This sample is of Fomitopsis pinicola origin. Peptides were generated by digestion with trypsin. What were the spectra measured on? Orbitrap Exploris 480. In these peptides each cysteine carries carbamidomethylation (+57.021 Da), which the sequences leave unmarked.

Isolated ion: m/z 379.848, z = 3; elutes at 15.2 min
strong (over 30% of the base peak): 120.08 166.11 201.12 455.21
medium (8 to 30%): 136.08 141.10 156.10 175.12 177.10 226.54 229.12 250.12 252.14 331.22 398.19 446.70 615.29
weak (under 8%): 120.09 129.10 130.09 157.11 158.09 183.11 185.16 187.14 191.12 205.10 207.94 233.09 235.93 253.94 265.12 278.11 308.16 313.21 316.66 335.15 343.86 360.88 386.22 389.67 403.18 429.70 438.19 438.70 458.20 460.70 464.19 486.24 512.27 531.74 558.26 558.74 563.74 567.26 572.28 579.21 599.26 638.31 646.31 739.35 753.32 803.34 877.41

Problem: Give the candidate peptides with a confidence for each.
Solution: DINYEGDRR [99%]

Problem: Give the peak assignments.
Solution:
ion	m/z
y1	175.12
y2	331.22
y2++	166.11
y4++	252.14
y5++	316.66
y6++	398.19
y7++	455.21
b2	229.12
y1-H2O	157.11
y1-NH3	158.09
y2-H2O	313.21
y4-NH3	486.24
y5-NH3	615.29
y6-NH3++	389.67
y7-NH3++	446.70
a2	201.12
internal NY-CO	250.12
internal NY	278.11
immonium Y	136.08